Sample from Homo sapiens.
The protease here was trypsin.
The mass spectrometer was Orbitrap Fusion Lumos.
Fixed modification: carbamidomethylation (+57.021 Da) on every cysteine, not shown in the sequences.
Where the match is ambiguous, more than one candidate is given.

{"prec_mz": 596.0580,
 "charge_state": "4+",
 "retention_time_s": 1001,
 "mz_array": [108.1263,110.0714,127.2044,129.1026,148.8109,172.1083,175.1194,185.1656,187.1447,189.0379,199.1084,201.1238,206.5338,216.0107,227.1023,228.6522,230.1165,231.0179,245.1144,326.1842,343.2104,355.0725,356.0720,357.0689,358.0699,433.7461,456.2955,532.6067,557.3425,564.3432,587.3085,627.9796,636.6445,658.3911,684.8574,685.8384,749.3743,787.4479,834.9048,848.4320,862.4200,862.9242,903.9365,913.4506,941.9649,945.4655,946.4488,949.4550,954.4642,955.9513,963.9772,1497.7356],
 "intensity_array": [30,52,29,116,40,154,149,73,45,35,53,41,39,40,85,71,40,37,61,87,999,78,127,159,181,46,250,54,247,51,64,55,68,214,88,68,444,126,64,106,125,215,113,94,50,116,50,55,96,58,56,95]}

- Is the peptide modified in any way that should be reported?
  No reportable modification.

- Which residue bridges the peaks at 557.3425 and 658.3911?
  With a residue mass of 101.0477, threonine (T) matches the gap of 101.0486.

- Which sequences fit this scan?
  KKGVSTLCEEHVEPETTLPAR
Assignment confidence: confident
Competing matches: none found

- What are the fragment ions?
  - 110.0714: imm. H
- 129.1026: b_2^2+
- 172.1083: y_3^2+
- 175.1194: y_1
- 199.1084: internal EP-28
- 227.1023: internal EP
- 228.6522: y_4^2+
- 326.1842: y_3-17
- 343.2104: y_3
- 433.7461: y_8-18^2+
- 456.2955: y_4
- 557.3425: y_5
- 627.9796: y_16^3+
- 658.3911: y_6
- 684.8574: b_12^2+
- 749.3743: b_13^2+
- 862.4200: b_15^2+
- 862.9242: b_15^2+ iso1
- 903.9365: b_16-18^2+
- 954.4642: b_17-18^2+
- 1497.7356: b_13

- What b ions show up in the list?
  b2, b12, b13 and b15.